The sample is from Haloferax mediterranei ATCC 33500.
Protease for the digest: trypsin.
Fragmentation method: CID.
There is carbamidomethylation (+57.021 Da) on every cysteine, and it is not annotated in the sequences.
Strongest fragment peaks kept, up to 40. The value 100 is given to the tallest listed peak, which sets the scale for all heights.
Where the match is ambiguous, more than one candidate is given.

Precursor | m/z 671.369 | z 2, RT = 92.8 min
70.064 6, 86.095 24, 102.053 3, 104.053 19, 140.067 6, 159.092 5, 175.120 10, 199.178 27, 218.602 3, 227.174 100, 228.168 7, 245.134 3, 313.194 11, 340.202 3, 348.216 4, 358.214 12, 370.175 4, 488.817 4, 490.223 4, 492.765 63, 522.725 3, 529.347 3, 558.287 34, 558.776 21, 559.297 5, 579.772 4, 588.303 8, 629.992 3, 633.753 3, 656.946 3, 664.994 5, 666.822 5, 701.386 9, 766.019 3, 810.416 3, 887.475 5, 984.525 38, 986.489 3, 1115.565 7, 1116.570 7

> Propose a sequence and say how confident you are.
ILMPWLNEGIR [very high, 99%]

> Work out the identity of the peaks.
70.064 = immonium P | 86.095 = immonium L/I | 102.053 = immonium E | 104.053 = immonium M | 159.092 = immonium W | 175.120 = y1 | 199.178 = a2 | 227.174 = b2 | 340.202 = b3-H2O | 358.214 = b3 | 492.765 = y8^2+ | 558.287 = y9^2+ | 588.303 = y5 | 701.386 = y6 | 887.475 = y7 | 984.525 = y8 | 1115.565 = y9 | 1116.570 = y9 M+1